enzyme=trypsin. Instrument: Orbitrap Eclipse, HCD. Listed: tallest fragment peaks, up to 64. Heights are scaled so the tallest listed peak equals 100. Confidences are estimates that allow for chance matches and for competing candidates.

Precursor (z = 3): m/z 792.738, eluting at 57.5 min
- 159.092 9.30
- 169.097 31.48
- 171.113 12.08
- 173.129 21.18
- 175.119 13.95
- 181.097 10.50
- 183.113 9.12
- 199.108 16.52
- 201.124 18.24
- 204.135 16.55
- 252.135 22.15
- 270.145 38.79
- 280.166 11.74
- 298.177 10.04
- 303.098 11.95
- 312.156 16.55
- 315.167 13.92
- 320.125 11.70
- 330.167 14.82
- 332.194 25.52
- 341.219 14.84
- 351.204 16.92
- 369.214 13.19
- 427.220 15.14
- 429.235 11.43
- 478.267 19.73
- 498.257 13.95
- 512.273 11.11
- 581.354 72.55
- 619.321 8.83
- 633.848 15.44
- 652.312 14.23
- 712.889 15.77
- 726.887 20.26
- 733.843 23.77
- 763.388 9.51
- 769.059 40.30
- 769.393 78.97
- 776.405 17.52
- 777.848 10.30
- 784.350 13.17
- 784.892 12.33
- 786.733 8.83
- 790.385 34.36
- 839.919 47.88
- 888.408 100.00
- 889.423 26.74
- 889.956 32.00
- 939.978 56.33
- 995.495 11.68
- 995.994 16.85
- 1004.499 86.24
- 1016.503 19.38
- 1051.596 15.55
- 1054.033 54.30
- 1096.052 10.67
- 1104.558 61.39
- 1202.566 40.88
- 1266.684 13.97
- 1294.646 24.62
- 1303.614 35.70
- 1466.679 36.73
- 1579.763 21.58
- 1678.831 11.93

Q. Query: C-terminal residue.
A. K, that is, lysine.

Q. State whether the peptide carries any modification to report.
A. No, nothing to report.

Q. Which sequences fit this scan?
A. APTVETVVLYTGEKPSEQDQGK
Confidence: firm
Alternatives: none close

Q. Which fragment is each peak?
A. {"y(8)": 888.41, "y(18) 2+": 1004.50, "y(21) 3+ isotope": 769.39, "y(20) 2+": 1104.56, "y(17) 2+": 939.98, "y(19) 2+": 1054.03, "y(15) 2+": 839.92, "y(11)": 1202.57, "y(21) 3+": 769.06, "b(3)": 270.15, "y(13)": 1466.68, "y(12)": 1303.61, "y(14) 2+": 790.39, "b(2)": 169.10, "y(3)": 332.19, "y(13) 2+": 733.84, "b(3)-H2O": 252.14, "y(14)": 1579.76, "TV-CO internal": 173.13, "y(9)": 1016.50, "TV internal": 201.12, "b(4)-H2O": 351.20, "y(18)-NH3 2+": 995.99, "y(2)": 204.14, "TVE-H2O internal": 312.16, "PT internal": 199.11, "PTVE internal": 427.22, "a(4)": 341.22, "TVE internal": 330.17, "y(12) 2+": 652.31, "b(5)": 498.26, "y(3)-NH3": 315.17, "b(4)": 369.21, "PT-CO internal": 171.11, "y(15)": 1678.83, "PTV-H2O internal": 280.17, "y(18)-H2O 2+": 995.50, "VETV internal": 429.24, "y(20)-NH3 2+": 1096.05, "PT-H2O internal": 181.10, "PTV internal": 298.18, "TV-H2O internal": 183.11, "precursor-H2O 3+": 786.73}